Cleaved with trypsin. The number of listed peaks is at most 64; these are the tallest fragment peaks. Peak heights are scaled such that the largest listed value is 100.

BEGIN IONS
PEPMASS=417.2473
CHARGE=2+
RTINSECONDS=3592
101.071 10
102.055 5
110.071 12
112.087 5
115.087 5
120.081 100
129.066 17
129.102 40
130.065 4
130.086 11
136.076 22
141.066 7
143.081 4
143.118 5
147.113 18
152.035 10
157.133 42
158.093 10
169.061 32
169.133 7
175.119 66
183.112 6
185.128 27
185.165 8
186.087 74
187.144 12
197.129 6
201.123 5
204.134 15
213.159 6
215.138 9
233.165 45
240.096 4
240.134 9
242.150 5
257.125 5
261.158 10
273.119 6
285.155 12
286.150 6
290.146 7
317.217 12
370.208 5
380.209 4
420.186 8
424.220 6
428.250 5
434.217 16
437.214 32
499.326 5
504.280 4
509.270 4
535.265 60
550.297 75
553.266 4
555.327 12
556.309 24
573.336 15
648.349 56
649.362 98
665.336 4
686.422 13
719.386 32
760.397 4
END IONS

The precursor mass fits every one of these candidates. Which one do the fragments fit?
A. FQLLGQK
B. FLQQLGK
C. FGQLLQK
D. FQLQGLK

Choose B, FLQQLGK. Matched ions (b and y): 2 for A, 6 for B, 2 for C and 3 for D.

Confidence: near certain, 98%
Fragment annotation: 101.07 = immonium Q, 120.08 = immonium F, 129.10 = y1-H2O, 130.09 = y1-NH3, 147.11 = y1, 204.13 = y2, 233.17 = a2, 261.16 = b2, 317.22 = y3, 370.21 = internal LQQ, 428.25 = y4-NH3, 556.31 = y5-NH3, 573.34 = y5, 686.42 = y6
Probably mixed in: LAITMQR, 2+, precursor 416.74. Ions: 175.12 = y1, 185.13 = b2, 434.22 = y3, 535.27 = y4, 648.35 = y5, 719.39 = y6